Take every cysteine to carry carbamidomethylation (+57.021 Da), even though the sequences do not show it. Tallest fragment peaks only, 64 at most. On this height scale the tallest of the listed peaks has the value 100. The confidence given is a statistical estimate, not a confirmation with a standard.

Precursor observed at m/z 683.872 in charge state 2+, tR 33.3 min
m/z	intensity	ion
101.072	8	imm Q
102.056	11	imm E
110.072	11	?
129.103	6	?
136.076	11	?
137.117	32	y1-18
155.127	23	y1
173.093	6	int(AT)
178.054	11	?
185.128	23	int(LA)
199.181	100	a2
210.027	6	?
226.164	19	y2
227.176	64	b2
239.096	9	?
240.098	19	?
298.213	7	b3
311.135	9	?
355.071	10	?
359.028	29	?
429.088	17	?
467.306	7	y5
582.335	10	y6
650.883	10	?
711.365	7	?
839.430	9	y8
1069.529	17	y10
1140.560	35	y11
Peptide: LLATEQEDAAVAK(+8.01)
Probability: 0.99
Elemental formula: C52[13C]6H99N13[15N]2O22 | Monoisotopic mass: 1365.7231 Da | Intensity explained: 71% | Bonds covered: 7 of 12 | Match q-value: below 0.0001 | Source protein: Ribosome-binding protein 1 (RRBP1, Q9P2E9) | Location: 708-720 | Measured neutral mass: 1365.729 Da | Residues whose order the peaks leave open: T4-E5, Q6-E7, A9-V11

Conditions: The study looks for host proteins near annexin A3 (ANXA3) in hepatitis C virus-infected hepatoma cells, using BioID2 proximity labeling with SILAC quantification. ANXA3-BioID2 or BioID2-only cells, HCV-infected or uninfected, were biotin-labeled. Sample details: organism: Homo sapiens; hepatitis C virus; strain: Huh7.5; material: cell lysate streptavidin pull-down; extract: biotinylated proteins, streptavidin enrichment, in-gel trypsin digest. Proteins were cut into peptides with trypsin. The peptide ions were fragmented by HCD; the mass spectrometer was Q Exactive.